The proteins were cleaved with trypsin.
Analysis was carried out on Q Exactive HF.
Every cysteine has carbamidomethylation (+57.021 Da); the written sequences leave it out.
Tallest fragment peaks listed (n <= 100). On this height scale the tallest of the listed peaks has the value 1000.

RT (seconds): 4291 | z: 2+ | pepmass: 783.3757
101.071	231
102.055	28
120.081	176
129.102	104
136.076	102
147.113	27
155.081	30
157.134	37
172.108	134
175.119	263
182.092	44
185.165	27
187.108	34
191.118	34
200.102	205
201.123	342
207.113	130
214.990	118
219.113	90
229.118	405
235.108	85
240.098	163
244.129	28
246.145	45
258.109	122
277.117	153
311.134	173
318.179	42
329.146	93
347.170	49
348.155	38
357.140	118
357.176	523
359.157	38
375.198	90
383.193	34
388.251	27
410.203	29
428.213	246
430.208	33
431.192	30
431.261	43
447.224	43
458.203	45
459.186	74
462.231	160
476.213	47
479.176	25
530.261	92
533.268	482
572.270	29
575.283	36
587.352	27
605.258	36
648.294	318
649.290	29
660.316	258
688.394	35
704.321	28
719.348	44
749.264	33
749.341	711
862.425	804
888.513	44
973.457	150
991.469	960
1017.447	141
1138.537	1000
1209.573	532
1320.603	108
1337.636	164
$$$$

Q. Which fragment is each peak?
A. 175.119 = y1 +R, 375.198 = y3 +AE, 462.231 = y4 +S, 533.268 = y5 +A, 648.294 = y6 +D, 749.341 = y7 +T, 862.425 = y8 +L, 991.469 = y9 +E, 1138.537 = y10 +F, 1209.573 = y11 +A, 1337.636 = y12 +Q, 229.118 = b2 +VE, 357.176 = b3 +Q, 428.213 = b4 +A, 575.283 = b5 +F, 704.321 = b6 +E, 973.457 = y9-H2O, 1320.603 = y12-NH3, 660.316 = y12-H2O 2+, 410.203 = b4-H2O, 201.123 = a2, 172.108 = int(QA-CO), 191.118 = int(AF-CO), 200.102 = int(QA), 219.113 = int(AF), 240.098 = int(EQ-H2O), 258.109 = int(EQ), 277.117 = int(FE), 311.134 = int(EQA-H2O), 329.146 = int(EQA), 347.170 = int(QAF), 348.155 = int(AFE), 359.157 = int(ASAE), 476.213 = int(EQAF), 101.071 = immonium Q, 102.055 = immonium E, 120.081 = immonium F

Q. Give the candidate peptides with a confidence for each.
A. VEQAFELTDASAER (0.99)
Probably co-isolated: AYEDAETVTGVINGK (2+, m/z 783.89): 147.113 = y1, 235.108 = b2, 318.179 = y3, 431.261 = y4, 479.176 = b4, 587.352 = y6, 688.394 = y7, 888.513 = y9